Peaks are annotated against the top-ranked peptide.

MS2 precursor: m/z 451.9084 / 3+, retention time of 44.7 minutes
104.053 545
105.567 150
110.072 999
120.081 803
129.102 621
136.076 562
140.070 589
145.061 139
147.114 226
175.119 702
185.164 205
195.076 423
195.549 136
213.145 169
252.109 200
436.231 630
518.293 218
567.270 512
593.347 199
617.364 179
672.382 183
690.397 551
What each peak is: 104.053 = imm. M, 110.072 = imm. H, 120.081 = imm. F, 175.119 = y1+, 252.109 = b2+, 436.231 = b4+, 567.270 = b5+, 593.347 = y5+, 672.382 = y6-H2O+, 690.397 = y6+
Candidate: HNIAMPPTAFVR
Probability: 0.99
PTMs: none | Molecular formula: C61H96N18O15S | Precursor error: +0.8 ppm | Intensity explained: 60% | Backbone bonds with an ion: 6 of 11 | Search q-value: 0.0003

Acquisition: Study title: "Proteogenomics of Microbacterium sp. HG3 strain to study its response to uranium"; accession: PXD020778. This sample is of Microbacterium sp. origin. Sample details: strain: HG3. The digesting enzyme was trypsin. Acquisition instrument: Q Exactive HF.